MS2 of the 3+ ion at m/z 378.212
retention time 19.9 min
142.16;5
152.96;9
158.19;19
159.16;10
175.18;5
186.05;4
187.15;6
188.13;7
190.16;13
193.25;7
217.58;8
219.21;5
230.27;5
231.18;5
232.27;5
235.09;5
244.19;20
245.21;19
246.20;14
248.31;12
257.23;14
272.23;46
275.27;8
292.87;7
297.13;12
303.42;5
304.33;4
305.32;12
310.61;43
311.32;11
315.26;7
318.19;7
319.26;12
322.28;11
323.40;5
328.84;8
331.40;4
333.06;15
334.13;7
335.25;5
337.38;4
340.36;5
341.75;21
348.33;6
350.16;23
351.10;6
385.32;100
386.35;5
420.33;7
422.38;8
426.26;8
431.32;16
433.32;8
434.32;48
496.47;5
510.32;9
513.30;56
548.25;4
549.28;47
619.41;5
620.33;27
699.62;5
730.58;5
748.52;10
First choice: [iTRAQ8plex]-EDAQLPR [near certain]
Modified residues: an iTRAQ 8-plex tag on the N-terminus | Molecular formula: C41[13C]7H81N14[15N]O16 | Explained intensity: 49% | Backbone bonds with an ion: 6 of 6 | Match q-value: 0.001
Fragment ions: 158.19 (y1-NH3), 175.18 (y1), 257.23 (y4^2+), 272.23 (y2), 292.87 (y5^2+), 350.16 (y6^2+), 385.32 (y3), 386.35 (y3 13C), 431.32 (b5^2+), 434.32 (b1), 513.30 (y4), 549.28 (b2), 620.33 (b3), 748.52 (b4)

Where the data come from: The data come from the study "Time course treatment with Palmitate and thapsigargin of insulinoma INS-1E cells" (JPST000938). The sample was sourced from Rattus rattus. Conditions of this sample: material: INS-1E insulinoma cells; strain: INS-1E. Proteolytic enzyme: trypsin. Instrument: LTQ Orbitrap Velos (fragmentation by CID). MS2 resolution: low (0.5 m/z tolerance).